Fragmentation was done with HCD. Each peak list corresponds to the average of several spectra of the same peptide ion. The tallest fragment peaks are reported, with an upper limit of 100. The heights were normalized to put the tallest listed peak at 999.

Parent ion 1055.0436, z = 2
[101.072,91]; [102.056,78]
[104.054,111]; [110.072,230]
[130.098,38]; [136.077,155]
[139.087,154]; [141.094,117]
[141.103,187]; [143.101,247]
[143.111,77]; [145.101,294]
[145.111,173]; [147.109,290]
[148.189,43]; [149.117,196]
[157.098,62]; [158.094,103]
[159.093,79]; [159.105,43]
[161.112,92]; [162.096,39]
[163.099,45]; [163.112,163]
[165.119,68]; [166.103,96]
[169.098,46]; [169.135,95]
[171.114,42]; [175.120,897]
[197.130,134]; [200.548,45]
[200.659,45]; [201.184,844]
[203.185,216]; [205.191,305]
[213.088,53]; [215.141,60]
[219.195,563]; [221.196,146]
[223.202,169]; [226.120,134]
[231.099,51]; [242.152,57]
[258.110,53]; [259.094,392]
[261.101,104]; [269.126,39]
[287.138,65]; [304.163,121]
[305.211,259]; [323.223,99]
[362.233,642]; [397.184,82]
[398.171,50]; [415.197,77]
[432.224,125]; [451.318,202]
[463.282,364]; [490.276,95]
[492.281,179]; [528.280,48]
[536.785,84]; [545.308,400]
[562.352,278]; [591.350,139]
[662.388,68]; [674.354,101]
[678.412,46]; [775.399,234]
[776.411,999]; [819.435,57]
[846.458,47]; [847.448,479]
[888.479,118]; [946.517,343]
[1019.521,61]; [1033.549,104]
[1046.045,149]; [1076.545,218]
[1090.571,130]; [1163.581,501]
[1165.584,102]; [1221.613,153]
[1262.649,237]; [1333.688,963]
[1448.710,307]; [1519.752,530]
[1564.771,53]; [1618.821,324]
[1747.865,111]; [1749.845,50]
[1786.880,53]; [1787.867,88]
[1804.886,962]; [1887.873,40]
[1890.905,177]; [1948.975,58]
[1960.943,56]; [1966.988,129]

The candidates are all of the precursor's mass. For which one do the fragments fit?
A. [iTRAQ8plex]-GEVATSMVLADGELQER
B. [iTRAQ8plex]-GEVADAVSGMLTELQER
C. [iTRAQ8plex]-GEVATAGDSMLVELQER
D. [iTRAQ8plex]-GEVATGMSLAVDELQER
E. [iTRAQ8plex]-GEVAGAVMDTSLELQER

B, sequence [iTRAQ8plex]-GEVADAVSGMLTELQER. Matched b and y ions stand at 11 for A, 24 for B, 11 for C, 14 for D and 15 for E.

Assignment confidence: confident, 99%
Annotated peaks:
* 101.072 = Imm-Q
* 102.056 = Imm-E
* 104.054 = Imm-M
* 158.094 = y(1)-NH3
* 171.114 = internal VA
* 175.120 = y(1)
* 197.130 = internal LT-H2O
* 213.088 = internal TE-H2O
* 215.141 = internal LT
* 231.099 = internal TE
* 242.152 = internal LQ
* 258.110 = internal QE
* 287.138 = y(2)-NH3
* 304.163 = y(2)
* 305.211 = whole tag
* 362.233 = b(1)
* 415.197 = y(3)-NH3
* 432.224 = y(3)
* 463.282 = a(2)
* 528.280 = y(4)-NH3
* 545.308 = y(4)
* 562.352 = a(3)
* 674.354 = y(5)
* 775.399 = y(6)
* 776.411 = b(5)
* 847.448 = b(6)
* 888.479 = y(7)
* 946.517 = b(7)
* 1019.521 = y(8)
* 1033.549 = b(8)
* 1046.045 = prec-H2O^2
* 1076.545 = y(9)
* 1090.571 = b(9)
* 1163.581 = y(10)
* 1221.613 = b(10)
* 1262.649 = y(11)
* 1333.688 = y(12)
* 1448.710 = y(13)
* 1519.752 = y(14)
* 1564.771 = b(13)
* 1618.821 = y(15)
* 1747.865 = y(16)